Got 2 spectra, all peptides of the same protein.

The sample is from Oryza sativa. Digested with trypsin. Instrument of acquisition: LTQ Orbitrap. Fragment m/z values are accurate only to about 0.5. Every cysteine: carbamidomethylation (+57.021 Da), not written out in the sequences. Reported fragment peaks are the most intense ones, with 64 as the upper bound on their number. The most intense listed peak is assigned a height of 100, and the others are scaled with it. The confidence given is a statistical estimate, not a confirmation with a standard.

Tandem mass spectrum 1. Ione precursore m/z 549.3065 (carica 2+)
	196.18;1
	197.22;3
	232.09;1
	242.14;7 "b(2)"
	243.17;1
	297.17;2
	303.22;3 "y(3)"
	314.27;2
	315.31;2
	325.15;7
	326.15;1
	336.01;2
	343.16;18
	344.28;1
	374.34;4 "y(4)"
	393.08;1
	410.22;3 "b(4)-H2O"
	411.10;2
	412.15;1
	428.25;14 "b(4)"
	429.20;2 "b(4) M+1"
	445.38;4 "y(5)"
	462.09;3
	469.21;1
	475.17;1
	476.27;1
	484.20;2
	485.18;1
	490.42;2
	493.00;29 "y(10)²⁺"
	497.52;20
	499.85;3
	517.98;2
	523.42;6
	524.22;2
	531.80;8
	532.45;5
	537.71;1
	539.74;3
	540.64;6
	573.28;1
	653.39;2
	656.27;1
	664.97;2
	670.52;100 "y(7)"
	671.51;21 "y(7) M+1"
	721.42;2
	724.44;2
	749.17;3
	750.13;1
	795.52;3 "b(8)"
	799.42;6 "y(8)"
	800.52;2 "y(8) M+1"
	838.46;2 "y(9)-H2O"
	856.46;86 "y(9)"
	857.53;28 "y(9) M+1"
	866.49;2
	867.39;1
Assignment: LKGEPQAAAGR
ID confidence: secure

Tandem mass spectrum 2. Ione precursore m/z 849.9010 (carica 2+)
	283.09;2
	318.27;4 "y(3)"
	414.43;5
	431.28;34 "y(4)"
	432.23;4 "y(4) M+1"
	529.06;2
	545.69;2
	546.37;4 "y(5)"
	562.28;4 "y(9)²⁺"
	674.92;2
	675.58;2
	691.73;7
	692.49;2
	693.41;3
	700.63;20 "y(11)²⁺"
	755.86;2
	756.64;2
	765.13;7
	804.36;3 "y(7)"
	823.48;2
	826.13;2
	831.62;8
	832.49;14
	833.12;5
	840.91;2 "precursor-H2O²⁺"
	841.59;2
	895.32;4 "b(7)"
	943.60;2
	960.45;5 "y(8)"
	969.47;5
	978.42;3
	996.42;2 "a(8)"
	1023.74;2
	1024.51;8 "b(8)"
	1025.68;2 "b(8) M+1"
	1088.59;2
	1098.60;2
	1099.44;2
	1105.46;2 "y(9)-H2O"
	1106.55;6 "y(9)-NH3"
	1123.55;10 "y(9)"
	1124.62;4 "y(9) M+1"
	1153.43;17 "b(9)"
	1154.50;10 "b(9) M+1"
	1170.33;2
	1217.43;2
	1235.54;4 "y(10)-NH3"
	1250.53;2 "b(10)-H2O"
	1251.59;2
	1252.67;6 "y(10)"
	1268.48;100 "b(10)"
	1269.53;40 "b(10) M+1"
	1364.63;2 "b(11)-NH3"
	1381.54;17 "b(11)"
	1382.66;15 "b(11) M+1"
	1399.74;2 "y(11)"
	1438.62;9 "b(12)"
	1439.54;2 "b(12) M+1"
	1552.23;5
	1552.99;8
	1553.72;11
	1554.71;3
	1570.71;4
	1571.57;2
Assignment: GLEFEYREEDLGNK
ID confidence: secure

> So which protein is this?
Probable glutathione S-transferase GSTU1 (GSTU1, Q10CE7).

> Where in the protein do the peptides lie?
GLEFEYREEDLGNK (29-42), LKGEPQAAAGR (125-135).

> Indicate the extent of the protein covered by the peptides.
The sequence coverage is 25 of 231 residues, equal to 11%.